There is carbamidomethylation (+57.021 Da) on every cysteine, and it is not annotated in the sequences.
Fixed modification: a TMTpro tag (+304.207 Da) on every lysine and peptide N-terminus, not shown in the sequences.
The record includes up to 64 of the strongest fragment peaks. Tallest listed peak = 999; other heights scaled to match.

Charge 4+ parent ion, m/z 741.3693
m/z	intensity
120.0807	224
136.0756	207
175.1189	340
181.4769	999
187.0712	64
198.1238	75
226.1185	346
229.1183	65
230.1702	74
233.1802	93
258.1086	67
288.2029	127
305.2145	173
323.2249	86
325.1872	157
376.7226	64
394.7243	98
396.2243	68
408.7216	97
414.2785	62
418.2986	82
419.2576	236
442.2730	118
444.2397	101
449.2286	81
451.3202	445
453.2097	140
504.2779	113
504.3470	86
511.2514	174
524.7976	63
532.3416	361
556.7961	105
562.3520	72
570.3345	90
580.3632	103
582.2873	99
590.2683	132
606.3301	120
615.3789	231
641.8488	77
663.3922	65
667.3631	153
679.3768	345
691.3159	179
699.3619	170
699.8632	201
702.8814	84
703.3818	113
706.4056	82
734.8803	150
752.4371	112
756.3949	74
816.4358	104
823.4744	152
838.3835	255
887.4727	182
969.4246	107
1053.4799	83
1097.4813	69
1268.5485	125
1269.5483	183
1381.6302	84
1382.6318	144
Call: NLM[+15.9949]HAPQVADAILGNQMFTHYDR
ID confidence: confident
Also possible: none close
Chemical formula: C123[13C]7H201N35[15N]2O38S2; Monoisotopic mass: 2961.4550 Da; Precursor mass error: -2.3 ppm; Intensity explained: 63%; Bond coverage: 19 of 22; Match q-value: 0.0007; Specificity: one end was not made by the enzyme; Residues the ladder does not order: P6-Q7, G14-N15, Y21-D22
Labelled peaks:
120.0807 F immonium
136.0756 Y immonium
175.1189 y1
187.0712 internal AD
198.1238 internal PQ-CO
226.1185 internal PQ
258.1086 internal ADA
305.2145 cleaved tag
325.1872 internal PQV
396.2243 internal APQV
408.7216 b4²⁺
419.2576 b1
444.2397 b5²⁺
453.2097 y3
504.3470 a2
511.2514 internal PQVAD
532.3416 b2
556.7961 b7²⁺
582.2873 internal PQVADA
590.2683 y4
606.3301 b8²⁺
615.3789 b3-CH4SO
641.8488 b9²⁺
679.3768 b3
691.3159 y5
699.3619 b10²⁺
699.8632 b10²⁺ iso1
734.8803 b11²⁺
752.4371 b4-CH4SO
816.4358 b4
823.4744 b5-CH4SO
838.3835 y6
887.4727 b5
969.4246 y7
1097.4813 y8
1268.5485 y10
1269.5483 y10 iso1
1381.6302 y11

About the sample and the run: The study covers Homo sapiens and Mus musculus. Sample details: run type: fraction series; material: hippocampus; tmt channels: wild type and Crbn knockout mice (4 each); fraction: 10. The proteins had been digested by trypsin. Mass spectrometer Orbitrap Eclipse, fragmentation HCD.